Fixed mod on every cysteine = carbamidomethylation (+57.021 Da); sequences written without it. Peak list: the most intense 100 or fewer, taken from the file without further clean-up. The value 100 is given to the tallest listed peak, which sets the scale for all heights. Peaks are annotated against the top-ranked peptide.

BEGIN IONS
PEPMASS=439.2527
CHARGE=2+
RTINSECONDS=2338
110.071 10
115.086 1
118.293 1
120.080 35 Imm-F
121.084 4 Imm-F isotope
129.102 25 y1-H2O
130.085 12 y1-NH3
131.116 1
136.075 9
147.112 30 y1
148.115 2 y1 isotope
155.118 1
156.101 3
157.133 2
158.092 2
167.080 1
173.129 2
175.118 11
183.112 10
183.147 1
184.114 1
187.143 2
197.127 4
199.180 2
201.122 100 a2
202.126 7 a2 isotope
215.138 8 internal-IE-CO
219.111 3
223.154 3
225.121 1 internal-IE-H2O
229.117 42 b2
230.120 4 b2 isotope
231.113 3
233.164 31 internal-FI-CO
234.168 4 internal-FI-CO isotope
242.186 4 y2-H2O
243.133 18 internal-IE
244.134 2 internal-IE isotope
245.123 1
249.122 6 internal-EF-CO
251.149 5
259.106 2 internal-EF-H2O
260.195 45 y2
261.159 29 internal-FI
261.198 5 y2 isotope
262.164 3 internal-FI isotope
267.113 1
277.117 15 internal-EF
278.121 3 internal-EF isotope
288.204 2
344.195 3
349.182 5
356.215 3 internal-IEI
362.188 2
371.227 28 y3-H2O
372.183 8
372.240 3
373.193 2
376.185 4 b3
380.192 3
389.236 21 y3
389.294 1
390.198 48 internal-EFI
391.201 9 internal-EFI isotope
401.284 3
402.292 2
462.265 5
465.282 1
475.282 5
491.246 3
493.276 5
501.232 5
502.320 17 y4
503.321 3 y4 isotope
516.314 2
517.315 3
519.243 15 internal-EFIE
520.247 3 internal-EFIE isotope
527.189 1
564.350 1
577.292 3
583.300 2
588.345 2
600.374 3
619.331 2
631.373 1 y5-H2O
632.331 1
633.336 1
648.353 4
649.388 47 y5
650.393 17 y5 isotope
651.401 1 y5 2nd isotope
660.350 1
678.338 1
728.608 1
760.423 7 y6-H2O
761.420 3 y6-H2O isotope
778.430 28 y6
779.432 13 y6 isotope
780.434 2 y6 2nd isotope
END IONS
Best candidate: VEFIEIK, 0.99
PTMs: none | Chemical formula: C42H68N8O12 | Theoretical neutral mass: 876.4957 Da | Error: -5.5 ppm | Share of listed intensity explained: 81%

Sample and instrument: Enzymatic digestion was performed using trypsin. Setup: Orbitrap Exploris 480, HCD.